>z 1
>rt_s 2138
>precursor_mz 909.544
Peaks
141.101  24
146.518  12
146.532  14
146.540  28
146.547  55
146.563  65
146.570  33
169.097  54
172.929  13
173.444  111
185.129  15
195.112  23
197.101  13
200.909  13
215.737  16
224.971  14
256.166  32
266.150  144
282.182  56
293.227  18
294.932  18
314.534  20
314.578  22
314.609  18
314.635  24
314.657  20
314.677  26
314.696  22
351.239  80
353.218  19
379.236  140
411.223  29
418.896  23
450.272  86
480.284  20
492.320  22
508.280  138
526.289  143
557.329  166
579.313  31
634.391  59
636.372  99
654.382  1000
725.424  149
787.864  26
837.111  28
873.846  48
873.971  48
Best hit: LAAPPALEK
ID confidence: 99%
Competing matches: none close
Intensity explained: 68%; Backbone bonds with an ion: 5 of 8; Measured neutral mass: 908.537 Da; Residues whose order the peaks leave open: L1-A2, A6-L7, E8-K9
What each peak is: 141.101 [internal-AP-CO], 169.097 [internal-AP], 185.129 [b2], 195.112 [internal-PP], 256.166 [b3], 266.150 [internal-APP], 282.182 [internal-PAL], 353.218 [b4], 379.236 [internal-PPAL], 411.223 [internal-PALE], 450.272 [b5], 508.280 [internal-PPALE], 557.329 [y5], 634.391 [b7], 636.372 [y6-H2O], 654.382 [y6], 725.424 [y7]

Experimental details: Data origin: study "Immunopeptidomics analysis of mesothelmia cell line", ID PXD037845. The analysed material came from Homo sapiens. HLA class I immunopeptidome of a patient-derived epithelioid mesothelioma cell line, explored to find candidate tumor antigens (cancer testis antigens, endogenous retrovirus-derived and modified peptides) for vaccines. HLA-I peptides were immunoprecipitated from one cell line and fractionated into 10 pooled RP-HPLC fractions, each analysed by LC-MS/MS. The peptides were not produced by a protease digestion step. Analysis was carried out on Orbitrap Fusion.